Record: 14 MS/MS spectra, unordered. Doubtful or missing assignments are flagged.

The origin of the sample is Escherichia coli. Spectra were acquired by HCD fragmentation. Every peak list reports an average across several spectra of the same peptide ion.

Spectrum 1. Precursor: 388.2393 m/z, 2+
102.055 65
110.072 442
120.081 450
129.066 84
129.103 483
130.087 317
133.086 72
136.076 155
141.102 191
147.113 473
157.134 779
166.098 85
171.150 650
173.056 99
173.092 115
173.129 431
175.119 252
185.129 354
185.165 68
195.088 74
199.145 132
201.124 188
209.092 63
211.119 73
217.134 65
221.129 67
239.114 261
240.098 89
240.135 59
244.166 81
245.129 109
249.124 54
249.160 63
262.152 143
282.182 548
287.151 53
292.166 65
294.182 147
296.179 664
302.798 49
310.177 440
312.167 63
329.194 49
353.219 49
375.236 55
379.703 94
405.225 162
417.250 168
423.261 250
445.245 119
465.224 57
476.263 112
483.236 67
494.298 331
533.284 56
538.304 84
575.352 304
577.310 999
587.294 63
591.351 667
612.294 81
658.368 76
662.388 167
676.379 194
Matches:
* IAPALYK - 99%
Formula: C38H62N8O9
Intensity explained: 44%
Bonds covered: 6 of 6
Source protein: Sec-independent protein translocase protein TatC (tatC, P69423)
Organism: Escherichia coli
Order not shown by the fragments: none
What each peak is:
| m/z | ion |
|---|---|
| 129.103 | y1-H2O |
| 130.087 | y1-NH3 |
| 136.076 | imm(Y) |
| 147.113 | y1 |
| 157.134 | a2 |
| 185.129 | b2 |
| 240.135 | internal-APA |
| 282.182 | b3 |
| 292.166 | y2-H2O |
| 296.179 | y5^2 |
| 310.177 | y2 |
| 353.219 | b4 |
| 423.261 | y3 |
| 445.245 | internal-PALY |
| 494.298 | y4 |
| 591.351 | y5 |
| 662.388 | y6 |

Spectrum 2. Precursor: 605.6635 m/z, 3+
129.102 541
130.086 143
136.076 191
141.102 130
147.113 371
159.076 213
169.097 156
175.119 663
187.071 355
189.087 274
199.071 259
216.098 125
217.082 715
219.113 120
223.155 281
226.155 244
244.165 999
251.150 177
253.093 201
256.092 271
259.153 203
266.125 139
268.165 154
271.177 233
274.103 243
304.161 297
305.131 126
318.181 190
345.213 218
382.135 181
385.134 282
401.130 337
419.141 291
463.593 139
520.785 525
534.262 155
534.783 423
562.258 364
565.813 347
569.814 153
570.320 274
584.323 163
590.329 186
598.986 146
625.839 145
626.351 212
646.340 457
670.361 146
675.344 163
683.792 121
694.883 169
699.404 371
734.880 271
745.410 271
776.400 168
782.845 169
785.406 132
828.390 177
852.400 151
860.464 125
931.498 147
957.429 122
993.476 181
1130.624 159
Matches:
* QAIEHIK[+42.0106]AHVTAETPK - 85%
Formula: C80H131N23O25
Intensity explained: 23%
Bonds covered: 5 of 15
Source protein: Toxin-antitoxin biofilm protein TabA (tabA, P0AF96)
Organism: Escherichia coli
Order not shown by the fragments: Q1-H9, T11-E13
What each peak is:
| m/z | ion |
|---|---|
| 129.102 | y1-H2O |
| 130.086 | y1-NH3 |
| 147.113 | y1 |
| 226.155 | y2-H2O |
| 244.165 | y2 |
| 345.213 | y3 |
| 562.258 | b5-NH3 |
| 646.340 | y6 |
| 675.344 | b6-NH3 |
| 745.410 | y7 |

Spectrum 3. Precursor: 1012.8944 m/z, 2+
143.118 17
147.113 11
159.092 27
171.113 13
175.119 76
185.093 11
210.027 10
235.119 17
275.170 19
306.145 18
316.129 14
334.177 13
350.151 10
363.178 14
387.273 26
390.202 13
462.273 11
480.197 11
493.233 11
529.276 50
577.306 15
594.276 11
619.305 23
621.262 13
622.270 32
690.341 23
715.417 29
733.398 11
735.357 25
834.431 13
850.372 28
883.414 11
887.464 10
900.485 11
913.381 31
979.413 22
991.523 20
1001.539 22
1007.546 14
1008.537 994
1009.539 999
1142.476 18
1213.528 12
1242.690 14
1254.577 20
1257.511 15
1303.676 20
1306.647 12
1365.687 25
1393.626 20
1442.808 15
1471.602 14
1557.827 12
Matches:
* NYDPDYDYEC[+57.0215]ATQDGAK - 90%
Formula: C85H117N21O35S
Intensity explained: 6%
Bonds covered: 9 of 16
Source protein: Outer membrane protein assembly factor BamA (bamA, P0A940)
Organism: Escherichia coli
Order not shown by the fragments: N1-Y6, T12-Q13, G15-A16
What each peak is:
| m/z | ion |
|---|---|
| 147.113 | y1 |
| 275.170 | y3 |
| 390.202 | y4 |
| 619.305 | y6 |
| 690.341 | y7 |
| 850.372 | y8 |
| 979.413 | y9 |
| 1142.476 | y10 |
| 1257.511 | y11 |

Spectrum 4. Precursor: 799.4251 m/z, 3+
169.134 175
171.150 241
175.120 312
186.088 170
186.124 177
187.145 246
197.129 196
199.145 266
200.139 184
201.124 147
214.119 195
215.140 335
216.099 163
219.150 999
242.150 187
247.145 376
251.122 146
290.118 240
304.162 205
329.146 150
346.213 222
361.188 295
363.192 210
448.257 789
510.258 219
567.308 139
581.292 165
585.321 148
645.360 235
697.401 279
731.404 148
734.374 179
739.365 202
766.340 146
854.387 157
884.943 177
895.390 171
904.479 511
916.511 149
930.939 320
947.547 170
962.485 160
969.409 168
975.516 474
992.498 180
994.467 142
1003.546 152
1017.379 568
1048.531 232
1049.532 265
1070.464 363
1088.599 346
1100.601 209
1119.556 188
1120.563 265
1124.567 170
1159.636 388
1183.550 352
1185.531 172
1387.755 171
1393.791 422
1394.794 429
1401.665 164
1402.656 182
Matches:
* FVNAENINTPEIDKLLHPFGK - 90%
Formula: C110H170N28O32
Intensity explained: 24%
Bonds covered: 5 of 20
Order not shown by the fragments: F1-V2, A4-T9, P10-L16, P18-K21
What each peak is:
| m/z | ion |
|---|---|
| 186.124 | y2-H2O |
| 219.150 | a2 |
| 247.145 | b2 |
| 361.188 | b3 |
| 448.257 | y4 |
| 585.321 | y5 |
| 697.401 | y12^2 |
| 1393.791 | y12 |
| 1394.794 | y12 iso1 |

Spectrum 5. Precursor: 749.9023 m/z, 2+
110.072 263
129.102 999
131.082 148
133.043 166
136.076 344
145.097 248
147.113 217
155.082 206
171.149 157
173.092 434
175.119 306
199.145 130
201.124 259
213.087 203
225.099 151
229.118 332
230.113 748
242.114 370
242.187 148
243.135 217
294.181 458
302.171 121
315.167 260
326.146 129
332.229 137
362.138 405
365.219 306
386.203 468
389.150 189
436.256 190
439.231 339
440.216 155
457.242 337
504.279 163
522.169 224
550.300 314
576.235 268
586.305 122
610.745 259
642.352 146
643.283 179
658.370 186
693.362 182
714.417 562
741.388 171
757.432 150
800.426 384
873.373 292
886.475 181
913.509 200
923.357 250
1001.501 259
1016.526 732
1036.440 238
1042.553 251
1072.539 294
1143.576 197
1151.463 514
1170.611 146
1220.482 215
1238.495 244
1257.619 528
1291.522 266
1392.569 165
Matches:
* LKNAADEVAQGNLR - 90%
Formula: C62H107N21O22
Intensity explained: 15%
Bonds covered: 9 of 13
Source protein: Sensor histidine kinase CpxA (cpxA, P0AE82)
Organism: Escherichia coli
Order not shown by the fragments: A9-L13
What each peak is:
| m/z | ion |
|---|---|
| 175.119 | y1 |
| 242.187 | b2 |
| 658.370 | y6 |
| 693.362 | y13^2 |
| 741.388 | precursor-NH3^2 |
| 757.432 | y7 |
| 886.475 | y8 |
| 1001.501 | y9 |
| 1072.539 | y10 |
| 1143.576 | y11 |
| 1257.619 | y12 |

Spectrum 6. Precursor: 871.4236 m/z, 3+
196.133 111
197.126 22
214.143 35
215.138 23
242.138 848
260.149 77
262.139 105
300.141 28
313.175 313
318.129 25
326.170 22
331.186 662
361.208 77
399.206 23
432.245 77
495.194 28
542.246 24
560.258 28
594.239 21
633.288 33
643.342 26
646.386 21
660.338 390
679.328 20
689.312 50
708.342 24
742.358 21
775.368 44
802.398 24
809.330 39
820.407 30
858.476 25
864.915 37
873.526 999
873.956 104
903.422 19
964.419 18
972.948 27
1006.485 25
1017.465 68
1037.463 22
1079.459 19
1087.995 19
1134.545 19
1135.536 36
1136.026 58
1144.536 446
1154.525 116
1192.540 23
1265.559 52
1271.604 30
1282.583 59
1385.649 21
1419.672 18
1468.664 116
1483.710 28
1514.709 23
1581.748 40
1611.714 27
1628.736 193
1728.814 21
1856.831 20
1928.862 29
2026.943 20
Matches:
* PARITESEFLWQHNQDPMAVDK - 99%
Formula: C115H174N32O36S
Intensity explained: 33%
Bonds covered: 16 of 21
Source protein: Transaldolase B (talB, P0A870)
Organism: Escherichia coli
Order not shown by the fragments: P1-R3, S7-E8, P17-M18, D21-K22
What each peak is:
| m/z | ion |
|---|---|
| 262.139 | y2 |
| 300.141 | internal-PMA |
| 318.129 | internal-TES |
| 361.208 | y3 |
| 399.206 | internal-PMAV |
| 432.245 | y4 |
| 495.194 | internal-HNQD |
| 633.288 | y11-NH3^2 |
| 660.338 | y6 |
| 775.368 | y7 |
| 864.915 | y14^2 |
| 903.422 | y8 |
| 972.948 | y16^2 |
| 1017.465 | y9 |
| 1037.463 | y17^2 |
| 1087.995 | y18^2 |
| 1135.536 | y19-H2O^2 |
| 1136.026 | y19-NH3^2 |
| 1144.536 | y19^2 |
| 1154.525 | y10 |
| 1265.559 | y11-NH3 |
| 1282.583 | y11 |
| 1468.664 | y12 |
| 1581.748 | y13 |
| 1728.814 | y14 |

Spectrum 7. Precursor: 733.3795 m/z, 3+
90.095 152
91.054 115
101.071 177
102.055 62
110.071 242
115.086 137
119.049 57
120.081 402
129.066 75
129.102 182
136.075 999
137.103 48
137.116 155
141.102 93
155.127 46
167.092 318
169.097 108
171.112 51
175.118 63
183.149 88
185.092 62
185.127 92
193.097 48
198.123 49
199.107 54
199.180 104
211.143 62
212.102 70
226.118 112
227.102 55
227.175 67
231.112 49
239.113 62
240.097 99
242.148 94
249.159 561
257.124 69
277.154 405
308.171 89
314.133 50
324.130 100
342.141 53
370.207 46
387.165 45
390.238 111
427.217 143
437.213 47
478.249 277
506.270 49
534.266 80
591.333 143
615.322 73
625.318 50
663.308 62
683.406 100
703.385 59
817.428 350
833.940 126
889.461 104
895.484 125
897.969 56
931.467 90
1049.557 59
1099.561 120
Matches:
* YLLLQQFSNPANPEIH[+57.0215]EK - 45%
* YLLLQQFSNPANPEIHE[+57.0215]K - 10%
* YLLLQQFSNPANPE[+57.0215]IHEK - 5%
The peaks do not settle the modification site.
What each peak is, taking the likeliest candidate:
| m/z | ion |
|---|---|
| 101.071 | imm(Q) |
| 102.055 | imm(E) |
| 110.071 | imm(H) |
| 120.081 | imm(F) |
| 129.102 | y1-H2O |
| 136.075 | imm(Y) |
| 227.102 | y3-NH3^2 |
| 249.159 | a2 |
| 277.154 | b2 |
| 370.207 | internal-LQQ |
| 390.238 | b3 |
| 437.213 | internal-EIH[+57.0215] |
| 534.266 | internal-PEIH[+57.0215] |
| 663.308 | internal-PEIH[+57.0215]E |
| 889.461 | b7-NH3 |
| 1099.561 | precursor^2 |

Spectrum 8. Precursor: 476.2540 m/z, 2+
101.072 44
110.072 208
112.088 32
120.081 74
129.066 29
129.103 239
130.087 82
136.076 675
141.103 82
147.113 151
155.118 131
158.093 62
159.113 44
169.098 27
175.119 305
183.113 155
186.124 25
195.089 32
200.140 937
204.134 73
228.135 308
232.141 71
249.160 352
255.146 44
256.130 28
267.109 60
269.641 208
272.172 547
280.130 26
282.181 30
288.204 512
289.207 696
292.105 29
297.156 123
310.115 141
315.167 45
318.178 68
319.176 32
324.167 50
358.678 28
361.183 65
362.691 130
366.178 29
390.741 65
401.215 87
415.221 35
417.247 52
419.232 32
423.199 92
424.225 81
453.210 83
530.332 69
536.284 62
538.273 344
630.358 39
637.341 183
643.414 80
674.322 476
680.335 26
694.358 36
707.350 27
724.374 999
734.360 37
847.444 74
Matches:
* NISVHEPR - 99%
Formula: C40H66N14O13
Intensity explained: 49%
Bonds covered: 7 of 7
Source protein: NADH-quinone oxidoreductase subunit G (nuoG, P33602)
Organism: Escherichia coli
Order not shown by the fragments: none
What each peak is:
| m/z | ion |
|---|---|
| 110.072 | imm(H) |
| 112.088 | imm(R-NH3) |
| 158.093 | y1-NH3 |
| 175.119 | y1 |
| 200.140 | a2 |
| 228.135 | b2 |
| 255.146 | y2-NH3 |
| 267.109 | internal-HE |
| 269.641 | y4^2 |
| 272.172 | y2 |
| 297.156 | b3-H2O |
| 315.167 | b3 |
| 319.176 | y5^2 |
| 324.167 | internal-SVH |
| 362.691 | y6^2 |
| 366.178 | internal-VHE |
| 401.215 | y3 |
| 419.232 | y7^2 |
| 453.210 | internal-SVHE |
| 538.273 | y4 |
| 637.341 | y5 |
| 680.335 | b6 |
| 707.350 | y6-NH3 |
| 724.374 | y6 |

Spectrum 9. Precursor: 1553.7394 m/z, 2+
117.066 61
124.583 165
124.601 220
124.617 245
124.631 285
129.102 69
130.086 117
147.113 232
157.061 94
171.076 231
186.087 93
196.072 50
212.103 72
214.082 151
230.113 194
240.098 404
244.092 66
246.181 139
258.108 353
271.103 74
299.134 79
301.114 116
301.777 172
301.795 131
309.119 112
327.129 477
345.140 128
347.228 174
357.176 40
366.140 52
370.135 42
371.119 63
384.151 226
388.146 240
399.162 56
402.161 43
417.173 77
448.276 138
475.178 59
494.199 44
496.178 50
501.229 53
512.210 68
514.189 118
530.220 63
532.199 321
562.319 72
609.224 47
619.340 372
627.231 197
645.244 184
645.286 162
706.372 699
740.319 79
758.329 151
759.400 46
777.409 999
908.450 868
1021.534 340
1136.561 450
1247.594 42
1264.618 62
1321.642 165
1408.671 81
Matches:
* AVLMM[+15.9949]FFPQLAM[+15.9949]AAGSSGQDLMASGNTTVK - 35%
* AVLM[+15.9949]MFFPQLAM[+15.9949]AAGSSGQDLMASGNTTVK - 30%
* AVLM[+15.9949]M[+15.9949]FFPQLAMAAGSSGQDLMASGNTTVK - 25%
The peaks do not settle the modification site.
Source protein: Pilin (traA, P04737)
Organism: Escherichia coli
What each peak is, taking the likeliest candidate:
| m/z | ion |
|---|---|
| 129.102 | y1-H2O |
| 130.086 | y1-NH3 |
| 147.113 | y1 |
| 186.087 | internal-GQ |
| 244.092 | internal-QD |
| 246.181 | y2 |
| 301.114 | internal-GQD |
| 347.228 | y3 |
| 357.176 | internal-QDL |
| 388.146 | internal-SGQD |
| 448.276 | y4 |
| 562.319 | y5 |
| 619.340 | y6 |
| 706.372 | y7 |
| 759.400 | y8-H2O |
| 777.409 | y8 |
| 908.450 | y9 |
| 1021.534 | y10 |
| 1136.561 | y11 |
| 1264.618 | y12 |
| 1321.642 | y13 |
| 1408.671 | y14 |

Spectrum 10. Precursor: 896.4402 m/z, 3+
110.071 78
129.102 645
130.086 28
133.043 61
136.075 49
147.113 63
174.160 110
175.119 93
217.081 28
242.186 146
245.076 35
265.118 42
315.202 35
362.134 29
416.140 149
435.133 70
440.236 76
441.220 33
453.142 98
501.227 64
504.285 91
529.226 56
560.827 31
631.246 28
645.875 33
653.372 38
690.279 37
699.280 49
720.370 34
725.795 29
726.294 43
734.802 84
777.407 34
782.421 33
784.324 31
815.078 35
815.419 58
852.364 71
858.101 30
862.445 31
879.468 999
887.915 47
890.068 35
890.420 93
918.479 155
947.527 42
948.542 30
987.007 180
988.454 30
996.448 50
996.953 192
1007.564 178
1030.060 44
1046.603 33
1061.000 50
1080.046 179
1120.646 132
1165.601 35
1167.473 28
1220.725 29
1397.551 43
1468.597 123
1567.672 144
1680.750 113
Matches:
* DENGIWHGEETEAVLKPELVHER - 80%
* DENGIWHGEETEAVLKPEIVHER - 15%
What each peak is, taking the likeliest candidate:
| m/z | ion |
|---|---|
| 110.071 | imm(H) |
| 175.119 | y1 |
| 217.081 | a2 |
| 242.186 | internal-LK |
| 245.076 | b2 |
| 416.140 | b4 |
| 440.236 | y7^2 |
| 441.220 | y3 |
| 501.227 | a5 |
| 504.285 | y8^2 |
| 529.226 | b5 |
| 560.827 | y9^2 |
| 645.875 | y11^2 |
| 653.372 | y5 |
| 690.279 | b12-H2O^2 |
| 699.280 | b12^2 |
| 725.795 | b13-H2O^2 |
| 726.294 | b13-NH3^2 |
| 734.802 | b13^2 |
| 782.421 | y6 |
| 815.078 | y21^3 |
| 815.419 | y21^3 iso1 |
| 852.364 | b7 |
| 858.101 | y22^3 |
| 862.445 | y7-NH3 |
| 879.468 | y7 |
| 918.479 | y16^2 |
| 987.007 | y17^2 |
| 1007.564 | y8 |
| 1080.046 | y18^2 |
| 1120.646 | y9 |
| 1167.473 | b10 |
| 1397.551 | b12 |
| 1468.597 | b13 |
| 1567.672 | b14 |
| 1680.750 | b15 |

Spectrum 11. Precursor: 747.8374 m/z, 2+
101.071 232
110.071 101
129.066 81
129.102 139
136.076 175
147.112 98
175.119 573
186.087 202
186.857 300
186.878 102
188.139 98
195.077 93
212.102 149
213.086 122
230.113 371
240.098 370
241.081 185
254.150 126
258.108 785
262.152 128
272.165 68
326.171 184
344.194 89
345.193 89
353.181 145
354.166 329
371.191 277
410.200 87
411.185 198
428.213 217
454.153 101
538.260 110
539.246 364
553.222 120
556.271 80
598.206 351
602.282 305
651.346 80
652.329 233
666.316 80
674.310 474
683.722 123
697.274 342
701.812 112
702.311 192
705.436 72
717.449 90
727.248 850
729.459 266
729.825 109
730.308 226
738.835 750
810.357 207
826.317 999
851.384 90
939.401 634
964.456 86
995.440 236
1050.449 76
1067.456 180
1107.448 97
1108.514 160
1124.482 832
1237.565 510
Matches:
* QEIGQIVGC[+305.0682]SR - 99%
Formula: C58H99N19O23S2
Intensity explained: 63%
Bonds covered: 8 of 10
Source protein: DNA-binding transcriptional dual regulator CRP (crp, P0ACJ8)
Organism: Escherichia coli
Order not shown by the fragments: Q1-E2, G8-C9
What each peak is:
| m/z | ion |
|---|---|
| 101.071 | a1 |
| 175.119 | y1 |
| 186.087 | internal-GQ |
| 230.113 | a2 |
| 240.098 | b2-H2O |
| 241.081 | b2-NH3 |
| 258.108 | b2 |
| 262.152 | y2 |
| 353.181 | b3-H2O |
| 354.166 | b3-NH3 |
| 371.191 | b3 |
| 410.200 | b4-H2O |
| 411.185 | b4-NH3 |
| 428.213 | b4 |
| 538.260 | b5-H2O |
| 539.246 | b5-NH3 |
| 556.271 | b5 |
| 651.346 | b6-H2O |
| 652.329 | b6-NH3 |
| 727.248 | y4 |
| 738.835 | precursor-H2O^2 |
| 826.317 | y5 |
| 939.401 | y6 |
| 1067.456 | y7 |
| 1107.448 | y8-NH3 |
| 1124.482 | y8 |
| 1237.565 | y9 |

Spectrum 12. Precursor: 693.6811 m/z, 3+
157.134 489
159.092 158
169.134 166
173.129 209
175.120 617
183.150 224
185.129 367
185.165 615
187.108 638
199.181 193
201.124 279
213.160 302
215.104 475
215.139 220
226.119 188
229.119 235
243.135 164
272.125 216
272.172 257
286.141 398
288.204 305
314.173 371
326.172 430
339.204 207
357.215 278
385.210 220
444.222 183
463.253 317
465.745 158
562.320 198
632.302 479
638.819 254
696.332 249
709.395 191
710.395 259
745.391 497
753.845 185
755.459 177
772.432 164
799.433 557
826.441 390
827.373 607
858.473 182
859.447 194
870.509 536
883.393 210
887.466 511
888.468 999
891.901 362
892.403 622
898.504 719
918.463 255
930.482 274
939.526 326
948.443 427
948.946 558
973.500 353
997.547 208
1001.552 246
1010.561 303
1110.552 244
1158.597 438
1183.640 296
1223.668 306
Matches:
* DKPGSEPETQALC[+57.0215]QLIHR - 90%
Formula: C87H143N27O30S
Intensity explained: 11%
Bonds covered: 5 of 17
Source protein: Murein peptide amidase A (mpaA, P0ACV6)
Organism: Escherichia coli
Order not shown by the fragments: D1-K2, P3-Q10, C13-H17
What each peak is:
| m/z | ion |
|---|---|
| 175.120 | y1 |
| 226.119 | b2-H2O |
| 826.441 | y6 |
| 918.463 | y16^2 |
| 939.526 | y7 |
| 973.500 | y17-H2O^2 |
| 1010.561 | y8 |

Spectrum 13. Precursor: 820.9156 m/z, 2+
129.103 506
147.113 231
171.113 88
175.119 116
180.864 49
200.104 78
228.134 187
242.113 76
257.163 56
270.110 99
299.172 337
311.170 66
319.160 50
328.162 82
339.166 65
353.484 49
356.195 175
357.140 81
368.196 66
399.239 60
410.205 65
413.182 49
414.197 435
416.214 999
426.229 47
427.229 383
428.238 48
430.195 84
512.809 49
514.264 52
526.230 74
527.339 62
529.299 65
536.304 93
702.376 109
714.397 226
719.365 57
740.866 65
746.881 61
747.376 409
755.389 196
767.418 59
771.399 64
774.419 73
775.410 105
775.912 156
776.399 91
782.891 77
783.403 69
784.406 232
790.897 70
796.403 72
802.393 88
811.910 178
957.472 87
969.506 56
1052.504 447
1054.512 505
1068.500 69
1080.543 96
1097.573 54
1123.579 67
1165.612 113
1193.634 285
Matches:
* VAQGAK[+31.9898]PGEGGQLPGDK - 99%
Formula: C68H113N21O26
Intensity explained: 45%
Bonds covered: 11 of 16
Source protein: Glutamate synthase [NADPH] large chain (gltB, P09831)
Organism: Escherichia coli
Order not shown by the fragments: V1-A2, G8-E9, G10-Q12, G15-D16
What each peak is:
| m/z | ion |
|---|---|
| 129.103 | y1-H2O |
| 147.113 | y1 |
| 171.113 | b2 |
| 270.110 | internal-PGD |
| 299.172 | b3 |
| 319.160 | y3 |
| 328.162 | internal-AQGA |
| 339.166 | b4-NH3 |
| 356.195 | b4 |
| 399.239 | a5 |
| 410.205 | b5-NH3 |
| 416.214 | y4 |
| 427.229 | b5 |
| 428.238 | b5 iso1 |
| 526.230 | internal-PGEGGQ |
| 529.299 | y5 |
| 771.399 | y8 |
| 811.910 | precursor-H2O^2 |
| 957.472 | y10 |
| 1054.512 | y11 |

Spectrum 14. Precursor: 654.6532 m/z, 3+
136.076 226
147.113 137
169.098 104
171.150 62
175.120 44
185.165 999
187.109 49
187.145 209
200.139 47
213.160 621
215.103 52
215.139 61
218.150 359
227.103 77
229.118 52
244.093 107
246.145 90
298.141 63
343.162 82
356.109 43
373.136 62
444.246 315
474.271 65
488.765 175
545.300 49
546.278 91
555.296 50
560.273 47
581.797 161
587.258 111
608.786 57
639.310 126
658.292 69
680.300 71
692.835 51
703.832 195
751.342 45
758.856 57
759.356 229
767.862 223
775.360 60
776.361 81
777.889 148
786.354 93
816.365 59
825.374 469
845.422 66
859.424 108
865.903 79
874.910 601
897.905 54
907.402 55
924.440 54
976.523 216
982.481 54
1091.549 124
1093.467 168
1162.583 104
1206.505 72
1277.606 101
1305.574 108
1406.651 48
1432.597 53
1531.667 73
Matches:
* LVVDQ[+0.9840]EDADGRFATPEAK - 99%
Formula: C84H132N22O32
Intensity explained: 48%
Bonds covered: 9 of 17
Source protein: Oxygen-insensitive NAD(P)H nitroreductase (nfsB, P38489)
Organism: Escherichia coli
Order not shown by the fragments: L1-V2, V3-Q5, G10-T14, P15-E16
What each peak is:
| m/z | ion |
|---|---|
| 147.113 | y1 |
| 185.165 | a2 |
| 187.109 | internal-VD-CO |
| 200.139 | y2-H2O |
| 213.160 | b2 |
| 215.103 | internal-VD |
| 218.150 | y2 |
| 227.103 | internal-PE |
| 244.093 | internal-ADG |
| 298.141 | internal-PEA |
| 444.246 | y4 |
| 488.765 | y9^2 |
| 546.278 | y10^2 |
| 581.797 | y11^2 |
| 639.310 | y12^2 |
| 703.832 | y13^2 |
| 751.342 | b14-NH3^2 |
| 976.523 | y9 |
| 1091.549 | y10 |
| 1162.583 | y11 |
| 1277.606 | y12 |
| 1406.651 | y13 |